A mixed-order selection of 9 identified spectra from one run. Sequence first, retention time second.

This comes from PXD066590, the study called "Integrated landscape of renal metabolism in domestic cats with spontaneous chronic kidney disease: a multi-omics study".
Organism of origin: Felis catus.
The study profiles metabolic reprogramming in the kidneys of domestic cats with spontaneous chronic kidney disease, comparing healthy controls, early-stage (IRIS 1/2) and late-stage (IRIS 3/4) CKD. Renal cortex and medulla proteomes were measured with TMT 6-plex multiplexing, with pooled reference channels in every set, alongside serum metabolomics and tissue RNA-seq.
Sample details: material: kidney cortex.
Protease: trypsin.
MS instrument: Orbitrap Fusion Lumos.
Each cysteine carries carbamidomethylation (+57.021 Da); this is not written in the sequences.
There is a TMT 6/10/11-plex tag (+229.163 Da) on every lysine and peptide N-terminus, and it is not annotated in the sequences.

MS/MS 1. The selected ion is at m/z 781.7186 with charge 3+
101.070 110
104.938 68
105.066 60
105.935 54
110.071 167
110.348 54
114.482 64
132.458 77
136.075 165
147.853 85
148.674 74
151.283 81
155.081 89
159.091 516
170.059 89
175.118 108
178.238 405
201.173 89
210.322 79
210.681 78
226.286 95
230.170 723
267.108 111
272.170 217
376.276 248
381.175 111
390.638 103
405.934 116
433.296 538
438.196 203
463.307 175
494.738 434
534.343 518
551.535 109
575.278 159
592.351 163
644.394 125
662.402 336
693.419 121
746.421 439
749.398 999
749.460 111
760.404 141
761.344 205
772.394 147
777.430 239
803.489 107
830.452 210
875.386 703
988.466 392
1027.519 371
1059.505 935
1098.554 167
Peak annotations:
m/z 101.070: imm Q
m/z 136.075: imm Y
m/z 159.091: imm W
m/z 230.170: intact tag
m/z 376.276: y1+
m/z 433.296: y2+
m/z 534.343: y3+
m/z 575.278: b3+
m/z 644.394: y4-H2O+
m/z 662.402: y4+
m/z 760.404: y5-NH3+
m/z 761.344: b5+
m/z 777.430: y5+
m/z 875.386: b6+
m/z 988.466: b7+
m/z 1027.519: y7+
m/z 1059.505: b8+
m/z 1098.554: y8+
Top candidate: GQCGENLAWASYDQTGK [99%]
Recorded at 99.4 min

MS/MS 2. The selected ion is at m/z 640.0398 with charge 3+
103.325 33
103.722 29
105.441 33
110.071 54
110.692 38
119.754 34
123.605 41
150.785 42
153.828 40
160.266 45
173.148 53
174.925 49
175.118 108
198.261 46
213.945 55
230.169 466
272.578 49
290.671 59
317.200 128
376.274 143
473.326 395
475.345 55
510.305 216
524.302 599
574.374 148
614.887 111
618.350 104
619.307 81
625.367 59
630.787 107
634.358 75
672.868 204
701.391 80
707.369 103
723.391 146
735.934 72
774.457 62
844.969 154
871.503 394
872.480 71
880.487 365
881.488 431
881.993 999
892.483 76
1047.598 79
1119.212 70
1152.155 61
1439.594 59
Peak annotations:
m/z 230.169: intact tag
m/z 317.200: b1+
m/z 376.274: y1+
m/z 473.326: y2+
m/z 524.302: b6++
m/z 574.374: y3+
m/z 614.887: y7++
m/z 619.307: b4+
m/z 634.358: p-NH3+++
m/z 672.868: b9++
m/z 723.391: b10++
m/z 735.934: y10++
m/z 774.457: y5+
m/z 871.503: y6+
m/z 1047.598: b6+
Top candidate: SMGNAKPAETPK [99%]
Recorded at 27.4 min

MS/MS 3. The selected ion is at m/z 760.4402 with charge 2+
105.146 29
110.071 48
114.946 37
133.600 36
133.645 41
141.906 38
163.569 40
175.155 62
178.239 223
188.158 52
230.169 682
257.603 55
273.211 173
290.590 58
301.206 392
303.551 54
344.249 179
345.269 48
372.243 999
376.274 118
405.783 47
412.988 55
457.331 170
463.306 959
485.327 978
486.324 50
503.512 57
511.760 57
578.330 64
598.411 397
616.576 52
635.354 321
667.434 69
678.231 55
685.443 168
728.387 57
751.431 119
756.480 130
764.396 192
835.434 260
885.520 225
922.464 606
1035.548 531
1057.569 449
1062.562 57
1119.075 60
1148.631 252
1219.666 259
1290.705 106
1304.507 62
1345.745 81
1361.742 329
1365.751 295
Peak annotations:
m/z 230.169: intact tag
m/z 273.211: a1+
m/z 301.206: b1+
m/z 344.249: a2+
m/z 372.243: b2+
m/z 376.274: y1+
m/z 457.331: a3+
m/z 463.306: y2+
m/z 485.327: b3+
m/z 578.330: y3+
m/z 598.411: b4+
m/z 635.354: y4+
m/z 667.434: b5-H2O+
m/z 685.443: b5+
m/z 751.431: p-H2O++
m/z 756.480: b6+
m/z 764.396: y5+
m/z 835.434: y6+
m/z 885.520: b7+
m/z 922.464: y7+
m/z 1035.548: y8+
m/z 1057.569: b9+
m/z 1148.631: y9+
m/z 1219.666: y10+
Top candidate: AAIISAEGDSK [99%]
Recorded at 54.5 min

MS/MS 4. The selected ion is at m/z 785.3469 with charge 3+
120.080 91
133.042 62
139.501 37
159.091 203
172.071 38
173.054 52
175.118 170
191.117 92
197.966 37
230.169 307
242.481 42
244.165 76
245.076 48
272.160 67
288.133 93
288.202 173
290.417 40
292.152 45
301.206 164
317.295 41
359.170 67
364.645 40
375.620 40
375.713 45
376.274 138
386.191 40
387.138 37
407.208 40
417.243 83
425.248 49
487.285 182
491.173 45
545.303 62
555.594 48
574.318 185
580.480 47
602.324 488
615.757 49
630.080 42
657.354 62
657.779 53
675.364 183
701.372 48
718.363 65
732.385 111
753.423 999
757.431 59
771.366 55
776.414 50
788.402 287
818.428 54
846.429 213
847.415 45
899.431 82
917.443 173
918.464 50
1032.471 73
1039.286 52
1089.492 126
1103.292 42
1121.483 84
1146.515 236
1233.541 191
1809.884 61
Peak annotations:
m/z 133.042: imm C(cam)
m/z 159.091: imm W
m/z 172.071: internal GN
m/z 173.054: internal GD
m/z 175.118: y1+
m/z 230.169: intact tag
m/z 245.076: internal DE
m/z 288.202: y2+
m/z 301.206: b1+
m/z 386.191: y6-NH3++
m/z 417.243: y3+
m/z 487.285: b2+
m/z 545.303: y4+
m/z 574.318: b3+
m/z 602.324: y5+
m/z 657.354: b4-H2O+
m/z 675.364: b4+
m/z 732.385: b5+
m/z 788.402: y6+
m/z 818.428: a6+
m/z 846.429: b6+
m/z 899.431: y7-H2O+
m/z 917.443: y7+
m/z 1032.471: y8+
m/z 1089.492: y9+
m/z 1121.483: b8+
m/z 1146.515: y10+
m/z 1233.541: y11+
Top candidate: AWSTGNCDSGGDEWGQEIR [99%]
Recorded at 103.1 min

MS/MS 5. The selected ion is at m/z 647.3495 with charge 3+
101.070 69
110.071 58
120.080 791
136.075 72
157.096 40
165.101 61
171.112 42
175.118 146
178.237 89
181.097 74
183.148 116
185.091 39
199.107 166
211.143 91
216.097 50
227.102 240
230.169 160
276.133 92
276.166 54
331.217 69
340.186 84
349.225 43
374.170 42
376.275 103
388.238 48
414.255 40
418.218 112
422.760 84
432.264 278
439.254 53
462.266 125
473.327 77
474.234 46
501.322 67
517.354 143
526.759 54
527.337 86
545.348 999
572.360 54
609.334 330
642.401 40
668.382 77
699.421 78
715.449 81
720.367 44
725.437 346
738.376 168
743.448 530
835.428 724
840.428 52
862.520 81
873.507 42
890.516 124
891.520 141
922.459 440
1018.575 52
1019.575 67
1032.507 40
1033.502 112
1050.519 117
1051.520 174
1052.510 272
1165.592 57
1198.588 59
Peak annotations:
m/z 101.070: imm Q
m/z 120.080: imm F
m/z 157.096: internal SP-CO
m/z 171.112: internal PT-CO
m/z 175.118: y1+
m/z 181.097: internal PT-H2O
m/z 183.148: internal LP-CO
m/z 185.091: internal SP
m/z 199.107: internal PT
m/z 211.143: internal LP
m/z 216.097: internal QS
m/z 227.102: internal PE
m/z 230.169: intact tag
m/z 276.133: internal FQ
m/z 276.166: y2+
m/z 331.217: b1+
m/z 374.170: internal PEF
m/z 414.255: b2-H2O+
m/z 418.218: y7++
m/z 432.264: b2+
m/z 462.266: y4+
m/z 474.234: internal PTFQ
m/z 517.354: a3+
m/z 527.337: b3-H2O+
m/z 545.348: b3+
m/z 609.334: y5+
m/z 642.401: b4+
m/z 715.449: a5+
m/z 720.367: y6-H2O+
m/z 725.437: b5-H2O+
m/z 738.376: y6+
m/z 743.448: b5+
m/z 835.428: y7+
m/z 862.520: a6+
m/z 890.516: b6+
m/z 922.459: y8+
m/z 1018.575: b7+
m/z 1019.575: b7+ M+1
m/z 1032.507: y9-H2O+
m/z 1033.502: y9-NH3+
m/z 1050.519: y9+
Top candidate: TTLPTFQSPEFSVTR [99%]
Recorded at 127.1 min

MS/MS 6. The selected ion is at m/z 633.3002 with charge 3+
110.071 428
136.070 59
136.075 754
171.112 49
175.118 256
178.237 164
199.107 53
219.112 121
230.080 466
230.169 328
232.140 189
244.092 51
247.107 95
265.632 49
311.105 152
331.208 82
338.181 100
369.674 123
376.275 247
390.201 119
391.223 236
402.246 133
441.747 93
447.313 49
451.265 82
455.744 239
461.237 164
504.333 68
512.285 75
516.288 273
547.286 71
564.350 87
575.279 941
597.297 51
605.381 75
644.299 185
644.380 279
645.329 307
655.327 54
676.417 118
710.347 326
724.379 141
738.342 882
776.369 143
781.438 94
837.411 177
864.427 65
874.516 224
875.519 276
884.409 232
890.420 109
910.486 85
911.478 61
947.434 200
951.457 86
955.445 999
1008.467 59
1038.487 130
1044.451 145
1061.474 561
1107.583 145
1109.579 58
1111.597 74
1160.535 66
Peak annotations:
m/z 136.075: imm Y
m/z 171.112: internal AV
m/z 175.118: y1+
m/z 230.169: intact tag
m/z 232.140: y2+
m/z 244.092: internal EN
m/z 331.208: y3+
m/z 390.201: b1+
m/z 402.246: y4+
m/z 461.237: b2+
m/z 516.288: y5+
m/z 547.286: a3+
m/z 575.279: b3+
m/z 645.329: y6+
m/z 710.347: a4+
m/z 738.342: b4+
m/z 776.369: y7+
m/z 837.411: b5+
m/z 890.420: y8+
m/z 947.434: y9+
m/z 951.457: b6+
m/z 1008.467: b7+
m/z 1044.451: y10-NH3+
m/z 1061.474: y10+
m/z 1160.535: y11+
Top candidate: CANYVNGNMENAVGR [99%]
Recorded at 46.7 min

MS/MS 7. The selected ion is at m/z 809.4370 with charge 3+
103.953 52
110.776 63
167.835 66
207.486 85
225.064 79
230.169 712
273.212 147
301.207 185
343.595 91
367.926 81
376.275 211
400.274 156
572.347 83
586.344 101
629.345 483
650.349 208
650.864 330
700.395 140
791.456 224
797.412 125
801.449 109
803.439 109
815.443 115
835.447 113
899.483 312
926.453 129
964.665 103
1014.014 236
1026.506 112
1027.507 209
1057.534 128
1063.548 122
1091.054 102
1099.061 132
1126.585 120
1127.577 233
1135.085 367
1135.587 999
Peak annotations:
m/z 230.169: intact tag
m/z 273.212: a1+
m/z 301.207: b1+
m/z 376.275: y1+
m/z 400.274: b2+
m/z 586.344: b7++
m/z 629.345: b4+
m/z 650.349: y3+
m/z 650.864: b8++
m/z 700.395: b9++
m/z 797.412: y4+
m/z 815.443: b11++
m/z 835.447: y10++
m/z 899.483: y11++
m/z 926.453: y5+
m/z 1014.014: y13++
m/z 1027.507: y6+
m/z 1063.548: y14++
Top candidate: AVNDQGKEVTEFCNK [99%]
Recorded at 55.6 min

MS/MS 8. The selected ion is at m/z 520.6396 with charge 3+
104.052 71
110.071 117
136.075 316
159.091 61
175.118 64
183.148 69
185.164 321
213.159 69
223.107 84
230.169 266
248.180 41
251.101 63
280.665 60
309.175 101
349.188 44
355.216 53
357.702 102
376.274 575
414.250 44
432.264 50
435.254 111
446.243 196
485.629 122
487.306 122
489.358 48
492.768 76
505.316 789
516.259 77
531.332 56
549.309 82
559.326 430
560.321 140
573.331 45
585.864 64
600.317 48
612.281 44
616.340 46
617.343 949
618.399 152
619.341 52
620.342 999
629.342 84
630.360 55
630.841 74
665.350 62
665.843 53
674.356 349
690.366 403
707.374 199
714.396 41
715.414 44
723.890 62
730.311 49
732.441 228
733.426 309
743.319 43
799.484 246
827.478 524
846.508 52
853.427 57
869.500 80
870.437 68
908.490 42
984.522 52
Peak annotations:
m/z 230.169: intact tag
m/z 376.274: y1+
m/z 414.250: b2-H2O+
m/z 432.264: b2+
m/z 487.306: y2-H2O+
m/z 505.316: y2+
m/z 560.321: b3+
m/z 600.317: b4-NH3+
m/z 617.343: b4+
m/z 620.342: y3+
m/z 714.396: b5+
m/z 715.414: y4-H2O+
m/z 733.426: y4+
m/z 799.484: a6+
m/z 827.478: b6+
m/z 846.508: y5+
Top candidate: TTQGPLIDEK [99%]
Probably mixed in: DNGLLAKPTHGDIIR (4+), giving y1+ 175.118, b3+ 516.259, y5+ 573.331, b4+ 629.342, y8+ 908.490
Recorded at 54.0 min

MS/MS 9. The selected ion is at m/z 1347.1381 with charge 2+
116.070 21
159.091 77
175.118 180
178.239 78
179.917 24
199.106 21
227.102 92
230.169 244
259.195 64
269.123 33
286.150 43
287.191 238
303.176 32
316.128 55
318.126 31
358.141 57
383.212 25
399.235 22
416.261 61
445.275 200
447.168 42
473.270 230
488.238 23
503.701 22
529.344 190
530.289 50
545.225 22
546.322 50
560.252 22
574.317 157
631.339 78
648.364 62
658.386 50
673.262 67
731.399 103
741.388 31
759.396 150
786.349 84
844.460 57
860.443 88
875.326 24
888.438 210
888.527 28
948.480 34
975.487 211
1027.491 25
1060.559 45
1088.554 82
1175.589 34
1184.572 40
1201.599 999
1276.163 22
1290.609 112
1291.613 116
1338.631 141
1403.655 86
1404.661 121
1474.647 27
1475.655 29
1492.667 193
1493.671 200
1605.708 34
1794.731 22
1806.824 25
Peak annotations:
m/z 159.091: imm W
m/z 175.118: y1+
m/z 199.106: internal PE-CO
m/z 227.102: internal PE
m/z 230.169: intact tag
m/z 259.195: a1+
m/z 286.150: y2-NH3+
m/z 287.191: b1+
m/z 303.176: y2+
m/z 316.128: internal WE
m/z 318.126: internal MW
m/z 358.141: internal PEM
m/z 399.235: y3-NH3+
m/z 416.261: y3+
m/z 445.275: a2+
m/z 447.168: internal EMW
m/z 473.270: b2+
m/z 529.344: y4+
m/z 546.322: a3+
m/z 560.252: internal MWEL
m/z 574.317: b3+
m/z 631.339: b4+
m/z 658.386: y5+
m/z 673.262: internal PEMWE
m/z 731.399: a5+
m/z 741.388: b5-H2O+
m/z 759.396: b5+
m/z 786.349: internal PEMWEL
m/z 844.460: y6+
m/z 860.443: a6+
m/z 888.438: b6+
m/z 1060.559: a8+
m/z 1088.554: b8+
m/z 1175.589: b9+
m/z 1184.572: y9-NH3+
m/z 1201.599: y9+
m/z 1290.609: b10+
m/z 1291.613: b10+ M+1
m/z 1338.631: p-NH3++
m/z 1403.655: y11+
m/z 1404.661: y11+ M+1
m/z 1474.647: b12-H2O+
m/z 1475.655: b12-NH3+
m/z 1492.667: b12+
m/z 1493.671: b12+ M+1
m/z 1605.708: y13+
Top candidate: GWTGQESLSDSDPEMWELLQR [99%]
Recorded at 149.8 min